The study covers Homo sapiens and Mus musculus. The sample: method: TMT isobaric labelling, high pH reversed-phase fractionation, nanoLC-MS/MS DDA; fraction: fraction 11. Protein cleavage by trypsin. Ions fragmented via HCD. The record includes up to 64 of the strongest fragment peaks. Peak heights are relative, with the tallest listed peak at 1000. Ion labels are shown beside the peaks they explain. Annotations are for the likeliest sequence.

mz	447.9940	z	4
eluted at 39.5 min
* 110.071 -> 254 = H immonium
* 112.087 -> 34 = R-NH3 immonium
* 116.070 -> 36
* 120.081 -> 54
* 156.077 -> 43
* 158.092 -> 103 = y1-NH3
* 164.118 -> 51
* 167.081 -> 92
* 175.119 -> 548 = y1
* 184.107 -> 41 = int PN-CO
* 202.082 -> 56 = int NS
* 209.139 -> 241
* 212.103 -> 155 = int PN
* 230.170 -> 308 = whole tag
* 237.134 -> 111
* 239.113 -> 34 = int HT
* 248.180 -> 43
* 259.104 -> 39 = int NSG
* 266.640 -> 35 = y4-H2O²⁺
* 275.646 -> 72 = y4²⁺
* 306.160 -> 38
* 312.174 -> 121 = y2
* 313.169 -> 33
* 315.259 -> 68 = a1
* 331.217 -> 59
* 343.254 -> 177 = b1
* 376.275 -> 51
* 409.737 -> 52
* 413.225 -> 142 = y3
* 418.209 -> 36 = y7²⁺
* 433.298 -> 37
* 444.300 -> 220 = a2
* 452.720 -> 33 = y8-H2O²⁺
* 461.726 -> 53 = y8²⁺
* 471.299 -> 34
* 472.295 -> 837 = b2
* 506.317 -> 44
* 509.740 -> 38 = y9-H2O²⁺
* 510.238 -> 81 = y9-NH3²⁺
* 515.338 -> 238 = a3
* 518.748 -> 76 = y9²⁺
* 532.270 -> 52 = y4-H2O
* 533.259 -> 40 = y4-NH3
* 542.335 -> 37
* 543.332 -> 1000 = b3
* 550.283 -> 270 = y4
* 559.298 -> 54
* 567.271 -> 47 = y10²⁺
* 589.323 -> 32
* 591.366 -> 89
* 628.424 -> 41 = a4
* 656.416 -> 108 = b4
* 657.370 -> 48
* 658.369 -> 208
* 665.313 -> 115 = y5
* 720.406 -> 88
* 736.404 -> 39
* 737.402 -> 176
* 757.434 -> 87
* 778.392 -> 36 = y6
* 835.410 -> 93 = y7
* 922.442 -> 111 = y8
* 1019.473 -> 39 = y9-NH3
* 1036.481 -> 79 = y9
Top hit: (tmt)-LEAIPNSGLDHTHR [99%]
Modified residues: a TMT 6/10/11-plex tag on the N-terminus
Elemental formula: C74[13C]4H126N23[15N]O24
Monoisotopic mass: 1787.9481 Da
Precursor error: -0.7 ppm
Explained intensity: 76%
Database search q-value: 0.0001
Taxon: Mus musculus
Observed mass: 1787.947 Da
Residues whose order the peaks leave open: none